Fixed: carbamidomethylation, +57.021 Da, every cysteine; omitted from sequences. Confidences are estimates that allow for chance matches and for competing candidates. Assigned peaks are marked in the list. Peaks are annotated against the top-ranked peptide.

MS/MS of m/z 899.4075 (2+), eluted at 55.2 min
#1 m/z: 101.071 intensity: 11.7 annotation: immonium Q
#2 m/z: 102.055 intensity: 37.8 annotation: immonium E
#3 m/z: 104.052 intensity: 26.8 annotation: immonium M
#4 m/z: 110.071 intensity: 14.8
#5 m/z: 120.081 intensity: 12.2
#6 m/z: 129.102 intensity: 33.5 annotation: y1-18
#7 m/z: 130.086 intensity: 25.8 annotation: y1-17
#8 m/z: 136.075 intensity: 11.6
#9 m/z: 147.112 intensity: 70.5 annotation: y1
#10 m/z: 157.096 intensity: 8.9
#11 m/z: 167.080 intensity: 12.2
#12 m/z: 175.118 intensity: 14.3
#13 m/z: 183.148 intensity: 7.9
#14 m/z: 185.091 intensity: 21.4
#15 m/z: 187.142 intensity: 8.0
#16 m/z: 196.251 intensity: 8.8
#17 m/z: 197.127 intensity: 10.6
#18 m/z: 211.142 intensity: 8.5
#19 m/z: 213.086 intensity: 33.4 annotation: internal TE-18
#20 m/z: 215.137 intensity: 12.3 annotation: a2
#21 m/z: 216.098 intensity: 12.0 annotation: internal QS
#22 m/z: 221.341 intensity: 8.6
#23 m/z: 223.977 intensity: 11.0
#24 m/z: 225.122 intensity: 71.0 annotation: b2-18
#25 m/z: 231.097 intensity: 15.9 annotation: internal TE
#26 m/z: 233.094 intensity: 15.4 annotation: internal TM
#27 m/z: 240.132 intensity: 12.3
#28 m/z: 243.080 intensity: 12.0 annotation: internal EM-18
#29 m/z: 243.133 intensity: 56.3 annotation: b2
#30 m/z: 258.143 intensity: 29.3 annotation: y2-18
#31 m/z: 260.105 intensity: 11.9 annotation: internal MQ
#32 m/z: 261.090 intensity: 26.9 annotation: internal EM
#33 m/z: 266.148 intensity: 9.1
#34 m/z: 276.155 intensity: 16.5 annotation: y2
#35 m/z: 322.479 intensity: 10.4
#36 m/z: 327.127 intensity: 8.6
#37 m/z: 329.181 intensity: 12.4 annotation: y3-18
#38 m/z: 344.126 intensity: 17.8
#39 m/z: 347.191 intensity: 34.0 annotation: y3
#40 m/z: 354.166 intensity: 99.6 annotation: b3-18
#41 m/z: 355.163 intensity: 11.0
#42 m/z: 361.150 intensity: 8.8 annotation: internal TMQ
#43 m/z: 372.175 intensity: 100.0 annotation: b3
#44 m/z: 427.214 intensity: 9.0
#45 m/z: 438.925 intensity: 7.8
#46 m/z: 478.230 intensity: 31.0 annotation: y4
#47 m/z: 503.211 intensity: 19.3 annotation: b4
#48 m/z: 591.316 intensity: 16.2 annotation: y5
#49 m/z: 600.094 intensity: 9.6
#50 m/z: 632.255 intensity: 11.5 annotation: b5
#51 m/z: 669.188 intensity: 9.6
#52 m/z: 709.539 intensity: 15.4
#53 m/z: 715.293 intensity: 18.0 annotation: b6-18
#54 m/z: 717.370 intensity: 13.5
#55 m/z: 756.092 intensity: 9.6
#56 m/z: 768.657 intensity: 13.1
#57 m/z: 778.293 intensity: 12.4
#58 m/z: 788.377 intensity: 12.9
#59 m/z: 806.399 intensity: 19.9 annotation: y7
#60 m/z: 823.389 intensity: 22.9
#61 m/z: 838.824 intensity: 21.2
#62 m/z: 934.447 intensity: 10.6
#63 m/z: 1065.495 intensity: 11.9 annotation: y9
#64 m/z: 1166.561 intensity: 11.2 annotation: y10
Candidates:
  [Formyl]-LTEMETMQSQLMAEK [0.90]
Calculated mass: 1796.7995 Da
Explained intensity: 70%
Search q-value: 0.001
Protein match: Myosin-9 (Myh9, Q8VDD5)
Protein's organism: Mus musculus
Observed mass: 1796.800 Da
Residues the ladder does not order: L1-T2, M7-Q8, S9-Q10

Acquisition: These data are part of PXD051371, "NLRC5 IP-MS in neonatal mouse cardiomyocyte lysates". Organism: Mus musculus. The sample was digested using trypsin. Mass spectrometer: Q Exactive HF. Fragmentation method: HCD.